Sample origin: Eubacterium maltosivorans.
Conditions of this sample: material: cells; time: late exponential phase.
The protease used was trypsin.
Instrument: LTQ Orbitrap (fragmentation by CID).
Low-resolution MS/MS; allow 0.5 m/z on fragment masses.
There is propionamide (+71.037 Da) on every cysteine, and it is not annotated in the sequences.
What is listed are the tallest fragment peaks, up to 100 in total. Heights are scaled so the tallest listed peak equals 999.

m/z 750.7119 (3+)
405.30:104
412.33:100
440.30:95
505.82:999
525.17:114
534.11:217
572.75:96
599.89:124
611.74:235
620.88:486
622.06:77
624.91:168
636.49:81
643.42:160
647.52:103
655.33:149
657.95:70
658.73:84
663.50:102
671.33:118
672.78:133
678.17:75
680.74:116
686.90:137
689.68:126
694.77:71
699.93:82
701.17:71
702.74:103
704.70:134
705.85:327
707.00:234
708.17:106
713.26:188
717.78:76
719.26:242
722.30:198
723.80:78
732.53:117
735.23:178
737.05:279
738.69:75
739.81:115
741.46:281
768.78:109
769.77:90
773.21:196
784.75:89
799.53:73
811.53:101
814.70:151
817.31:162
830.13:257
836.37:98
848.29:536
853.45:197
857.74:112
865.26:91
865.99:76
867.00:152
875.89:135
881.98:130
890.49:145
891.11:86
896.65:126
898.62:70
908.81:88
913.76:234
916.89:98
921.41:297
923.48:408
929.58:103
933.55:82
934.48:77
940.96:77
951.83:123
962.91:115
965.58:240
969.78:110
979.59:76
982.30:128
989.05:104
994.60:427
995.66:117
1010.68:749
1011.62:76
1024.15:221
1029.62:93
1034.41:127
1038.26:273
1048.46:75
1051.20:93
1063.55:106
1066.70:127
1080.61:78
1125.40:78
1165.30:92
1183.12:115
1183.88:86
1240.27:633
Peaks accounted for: y8 at 913.76; y9 +P at 1010.68; y9^2+ at 505.82; y11^2+ +MG at 599.89; y12^2+ +S at 643.42; b10 at 965.58; b13^2+ +SMG at 620.88; y7-17 at 799.53; b18-18^2+ at 865.99; b19-18^2+ at 923.48; y19^2+ or b20^2+ at 982.30; y9 isotope at 1011.62
Likeliest peptide: DATGAHITVVSMGPPQADDVLR (90%)
Formula: C95H156N28O33S
Explained intensity: 23%
Bond coverage: 4 of 21
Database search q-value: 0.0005
Neutral mass: 2249.114 Da
Order taken from the database: D1-V10, M12-G13, P15-R22